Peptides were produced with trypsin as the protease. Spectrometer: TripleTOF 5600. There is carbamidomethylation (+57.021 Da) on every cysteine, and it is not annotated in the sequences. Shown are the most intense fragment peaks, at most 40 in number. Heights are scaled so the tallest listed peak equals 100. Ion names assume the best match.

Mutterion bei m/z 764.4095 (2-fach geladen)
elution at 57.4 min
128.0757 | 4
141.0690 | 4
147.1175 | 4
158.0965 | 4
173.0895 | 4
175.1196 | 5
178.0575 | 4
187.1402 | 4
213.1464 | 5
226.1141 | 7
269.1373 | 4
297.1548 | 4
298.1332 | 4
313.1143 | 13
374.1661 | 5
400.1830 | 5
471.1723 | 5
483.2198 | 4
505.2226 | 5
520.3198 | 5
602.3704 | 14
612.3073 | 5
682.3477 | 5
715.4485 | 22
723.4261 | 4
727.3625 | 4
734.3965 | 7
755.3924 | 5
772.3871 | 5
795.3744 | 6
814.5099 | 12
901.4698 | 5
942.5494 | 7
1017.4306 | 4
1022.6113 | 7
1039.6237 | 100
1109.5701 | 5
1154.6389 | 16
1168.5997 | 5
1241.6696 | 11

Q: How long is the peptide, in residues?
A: The peptide has 14 residues.

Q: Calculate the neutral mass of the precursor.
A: Subtract 1.00728 from the m/z and multiply the result by 2: 1526.804 Da.

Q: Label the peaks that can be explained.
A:
175.1196	y1 +R
602.3704	y5
715.4485	y6 +L
814.5099	y7 +V
1039.6237	y9 +PQ
520.3198	y9^2
1154.6389	y10 +D
1241.6696	y11 +S
374.1661	b4
1022.6113	y9-NH3
795.3744	b8-H2O
755.3924	parent-H2O^2

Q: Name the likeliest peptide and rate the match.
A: GTQSDPQVLSNLLR (99%)